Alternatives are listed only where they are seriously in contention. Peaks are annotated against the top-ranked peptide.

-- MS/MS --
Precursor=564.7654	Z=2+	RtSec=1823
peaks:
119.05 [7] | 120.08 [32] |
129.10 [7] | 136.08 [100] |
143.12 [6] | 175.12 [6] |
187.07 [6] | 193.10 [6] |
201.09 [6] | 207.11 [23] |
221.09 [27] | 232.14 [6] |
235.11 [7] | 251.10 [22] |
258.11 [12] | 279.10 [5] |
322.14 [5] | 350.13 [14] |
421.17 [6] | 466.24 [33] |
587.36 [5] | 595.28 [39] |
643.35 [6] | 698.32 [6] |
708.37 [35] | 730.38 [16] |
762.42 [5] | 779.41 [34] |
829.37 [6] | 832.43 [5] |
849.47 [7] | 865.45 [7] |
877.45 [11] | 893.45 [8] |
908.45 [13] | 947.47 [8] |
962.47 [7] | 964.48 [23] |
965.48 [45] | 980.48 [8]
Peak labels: y1 (175.12), y4 (466.24), y5 (595.28), y6 (708.37), y7 (779.41), y8 (908.45), y9 (965.48), b2 (221.09), b3 (350.13), b4 (421.17), a2 (193.10), a3 (322.14), internal-GE (187.07), internal-EA (201.09), internal-FS-28 (207.11), internal-FS (235.11), internal-GEA (258.11), imm. F (120.08), imm. Y (136.08)
Proposed peptide: YGEALEGFSR
Reliability: fairly high, 90%
Also possible: none in contention
Modified residues: none
Elemental formula: C50H73N13O17
Calculated mass: 1127.5247 Da
Precursor error: -7.5 ppm
Intensity explained: 72%
Bond coverage: 7 of 9
Precursor neutral mass: 1127.516 Da

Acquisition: Species of origin: Homo sapiens. Which fragmentation method? HCD.